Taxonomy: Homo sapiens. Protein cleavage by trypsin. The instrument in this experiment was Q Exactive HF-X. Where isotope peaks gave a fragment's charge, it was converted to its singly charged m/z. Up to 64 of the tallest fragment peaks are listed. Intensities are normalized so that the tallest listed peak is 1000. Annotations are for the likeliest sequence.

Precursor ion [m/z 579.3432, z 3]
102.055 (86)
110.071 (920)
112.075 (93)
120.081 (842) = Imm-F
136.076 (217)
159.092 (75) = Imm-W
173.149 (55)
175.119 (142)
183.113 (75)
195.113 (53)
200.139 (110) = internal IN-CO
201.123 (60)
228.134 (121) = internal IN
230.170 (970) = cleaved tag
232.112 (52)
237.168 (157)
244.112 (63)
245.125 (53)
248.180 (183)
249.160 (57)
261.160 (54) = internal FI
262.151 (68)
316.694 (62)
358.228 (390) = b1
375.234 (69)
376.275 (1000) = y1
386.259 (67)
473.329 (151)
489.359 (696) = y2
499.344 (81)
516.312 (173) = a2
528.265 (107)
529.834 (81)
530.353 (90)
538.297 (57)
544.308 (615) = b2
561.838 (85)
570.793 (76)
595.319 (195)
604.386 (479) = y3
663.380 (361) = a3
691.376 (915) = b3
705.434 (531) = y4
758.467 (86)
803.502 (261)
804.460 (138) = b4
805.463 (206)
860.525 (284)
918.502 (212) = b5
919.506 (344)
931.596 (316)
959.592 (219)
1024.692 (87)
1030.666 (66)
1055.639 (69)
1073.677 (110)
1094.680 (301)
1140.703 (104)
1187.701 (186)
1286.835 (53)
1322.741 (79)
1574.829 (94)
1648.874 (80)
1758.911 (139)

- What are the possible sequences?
  - [TMT6plex]-QWFINITDIK[TMT6plex] - 0.99

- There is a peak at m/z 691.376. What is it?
  Ion b3 is the peak at m/z 691.376: the first 3 residues (QWF), charge 1+.